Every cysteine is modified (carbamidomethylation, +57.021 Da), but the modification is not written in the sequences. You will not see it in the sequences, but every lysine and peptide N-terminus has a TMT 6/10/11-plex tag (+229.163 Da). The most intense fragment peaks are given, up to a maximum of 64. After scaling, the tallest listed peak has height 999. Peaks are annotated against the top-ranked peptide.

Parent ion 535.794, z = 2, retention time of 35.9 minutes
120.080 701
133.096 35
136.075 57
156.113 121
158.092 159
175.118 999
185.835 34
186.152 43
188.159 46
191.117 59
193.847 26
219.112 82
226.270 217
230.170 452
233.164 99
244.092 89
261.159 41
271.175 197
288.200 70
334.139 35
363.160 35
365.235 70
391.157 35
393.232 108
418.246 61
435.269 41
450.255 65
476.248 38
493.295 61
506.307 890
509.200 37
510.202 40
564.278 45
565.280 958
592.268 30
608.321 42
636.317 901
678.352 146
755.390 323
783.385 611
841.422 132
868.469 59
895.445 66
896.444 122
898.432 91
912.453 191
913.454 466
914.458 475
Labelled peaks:
  175.118 y1 +R
  288.200 y2 +I
  435.269 y3 +F
  506.307 y4 +A
  678.352 y6 +GD
  393.232 b1 +Y
  450.255 b2 +G
  565.280 b3 +D
  636.317 b4 +A
  783.385 b5 +F
  158.092 y1-NH3
  271.175 y2-NH3
  418.246 y3-NH3
  365.235 a1
  608.321 a4
  755.390 a5
  191.117 internal AF-CO
  219.112 internal AF
  233.164 internal FI-CO
  244.092 internal GDA
  261.159 internal FI
  334.139 internal DAF
  391.157 internal GDAF
  120.080 Imm-F
  136.075 Imm-Y
  230.170 intact tag
Best match: YGDAFIR - secure, 99%
Modifications: only the fixed ones
Chemical formula: C47[13C]4H76N11[15N]O13
Share of listed intensity explained: 75%
Bonds covered: 6 of 6
Taxon: Homo sapiens

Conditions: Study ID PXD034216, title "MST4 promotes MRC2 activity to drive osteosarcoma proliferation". organism=Homo sapiens. Recorded for this sample: strain: SaOS-2; material: osteosarcoma cells; tmt mix: MST4 overexpression and empty vector control, three replicates each. Peptides were generated by digestion with trypsin. Fragment spectra were generated by HCD and measured on Orbitrap Fusion.